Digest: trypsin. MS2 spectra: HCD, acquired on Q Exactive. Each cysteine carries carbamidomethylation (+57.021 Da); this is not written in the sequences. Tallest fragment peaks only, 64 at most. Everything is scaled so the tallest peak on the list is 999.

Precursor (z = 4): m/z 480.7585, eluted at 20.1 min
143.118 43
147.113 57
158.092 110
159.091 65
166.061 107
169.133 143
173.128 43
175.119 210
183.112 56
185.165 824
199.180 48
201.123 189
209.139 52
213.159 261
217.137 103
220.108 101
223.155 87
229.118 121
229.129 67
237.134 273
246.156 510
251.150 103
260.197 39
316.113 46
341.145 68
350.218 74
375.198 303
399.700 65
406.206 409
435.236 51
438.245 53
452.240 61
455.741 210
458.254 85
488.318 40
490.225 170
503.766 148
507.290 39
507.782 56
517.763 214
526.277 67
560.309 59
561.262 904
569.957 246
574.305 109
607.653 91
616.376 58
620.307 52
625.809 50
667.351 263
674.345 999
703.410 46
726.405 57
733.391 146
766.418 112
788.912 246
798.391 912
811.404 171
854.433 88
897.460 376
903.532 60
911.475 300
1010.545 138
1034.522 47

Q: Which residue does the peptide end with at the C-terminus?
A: Arginine, written R.

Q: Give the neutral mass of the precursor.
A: It is 1919.005 Da, since (m/z − 1.00728) × 4 gives that value.

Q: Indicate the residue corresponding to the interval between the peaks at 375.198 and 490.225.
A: The distance between the peaks is 115.027, which fits the residue mass of aspartate (D), 115.027.

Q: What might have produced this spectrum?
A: VLMGIRPQDVHLADEAR
ID confidence: 99%

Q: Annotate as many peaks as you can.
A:
  674.345 y6+
  561.262 y5+
  185.165 a2+
  246.156 y2+
  406.206 y7++
  375.198 y3+
  237.134 internal VH
  213.159 b2+
  569.957 y15+++
  788.912 y14++
  175.119 y1+
  455.741 y8++
  811.404 y7+
  490.225 y4+
  1010.545 b9+
  158.092 y1-NH3+
  251.150 internal HL
  607.653 y16+++
  854.433 y15++
  223.155 internal HL-CO
  458.254 internal MGIR
  350.218 internal VHL
  341.145 internal PQD
  229.129 y2-NH3+
  526.277 y14+++
  209.139 internal VH-CO
  625.809 y11++
  316.113 internal ADE

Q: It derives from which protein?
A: Sugar-binding transport ATP-binding protein (COPRO5265_0369, B5Y7I8, Coprothermobacter proteolyticus), residues 280 to 296.

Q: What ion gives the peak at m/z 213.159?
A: m/z 213.159 is identified as b2+, representing the first 2 residues (VL), charge 1+.